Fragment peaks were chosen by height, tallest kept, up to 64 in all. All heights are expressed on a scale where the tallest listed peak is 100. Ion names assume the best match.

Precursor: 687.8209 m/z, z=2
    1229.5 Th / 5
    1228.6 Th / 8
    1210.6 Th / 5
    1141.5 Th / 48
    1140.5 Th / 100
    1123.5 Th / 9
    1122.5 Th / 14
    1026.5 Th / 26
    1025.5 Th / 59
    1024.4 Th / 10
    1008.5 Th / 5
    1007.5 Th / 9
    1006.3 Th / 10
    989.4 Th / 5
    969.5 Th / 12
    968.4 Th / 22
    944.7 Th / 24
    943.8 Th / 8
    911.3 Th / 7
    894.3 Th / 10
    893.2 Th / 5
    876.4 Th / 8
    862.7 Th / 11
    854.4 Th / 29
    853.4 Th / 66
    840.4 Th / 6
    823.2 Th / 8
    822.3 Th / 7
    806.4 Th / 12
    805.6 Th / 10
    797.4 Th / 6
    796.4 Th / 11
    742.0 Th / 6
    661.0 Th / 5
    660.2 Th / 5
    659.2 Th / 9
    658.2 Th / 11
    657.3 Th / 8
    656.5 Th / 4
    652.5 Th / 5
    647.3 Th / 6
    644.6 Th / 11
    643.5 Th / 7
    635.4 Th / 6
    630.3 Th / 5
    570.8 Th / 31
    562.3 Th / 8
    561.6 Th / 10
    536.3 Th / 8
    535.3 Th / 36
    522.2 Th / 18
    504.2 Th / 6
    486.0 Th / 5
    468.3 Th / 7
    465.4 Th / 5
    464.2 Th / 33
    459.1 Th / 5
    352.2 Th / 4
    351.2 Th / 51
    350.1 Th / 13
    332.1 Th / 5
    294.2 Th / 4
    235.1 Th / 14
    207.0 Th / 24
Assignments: 294.2 (y2 +FK), 351.2 (y3 +G), 464.2 (y4 +L), 535.3 (y5 +A), 796.4 (y7 +NF), 853.4 (y8 +G), 968.4 (y9 +N(+0.98)), 1025.5 (y10 +G), 1140.5 (y11 +D), 570.8 (y11^2), 644.6 (y12^2 +F), 235.1 (b2 +SF), 350.1 (b3 +D), 522.2 (b5 +GN(+0.98)), 840.4 (b8 +GNF), 911.3 (b9 +A), 1024.4 (b10 +L), 1228.6 (b12 +GF), 1122.5 (y11-18), 332.1 (b3-18), 504.2 (b5-18), 822.3 (b8-18), 823.2 (b8-17), 894.3 (b9-17), 1210.6 (b12-18), 207.0 (a2), 352.2 (y3 M+1), 465.4 (y4 M+1), 536.3 (y5 M+1), 797.4 (y7 M+1), 854.4 (y8 M+1), 969.5 (y9 M+1), 1026.5 (y10 M+1), 1141.5 (y11 M+1), 1229.5 (b12 M+1)
First choice: SFDGN(+0.98)GNFALGFK (98%)
PTMs: deamidation on N5; Formula: C63H87N15O20; Intensity explained: 76%; Cleavages seen: 11 of 12; Protein: Large ribosomal subunit protein uL5 (rplE, Q601K2); Taxon: Mesomycoplasma hyopneumoniae; Precursor neutral mass: 1373.627 Da; Order not shown by the fragments: N7-F8

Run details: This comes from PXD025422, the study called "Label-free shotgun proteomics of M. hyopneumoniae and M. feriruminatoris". The study's record names Mesomycoplasma hyopneumoniae 232 and Mycoplasma feriruminatoris. Experimental condition: strain: 232; material: cells; medium: Hayflick medium without glucose with 0.5% sodium pyruvate; time: 48 h growth. The protein sample was treated with trypsin for digestion. MS2 spectra: CID, acquired on LTQ Orbitrap Velos. The fragment scans are low resolution (about ±0.5 m/z).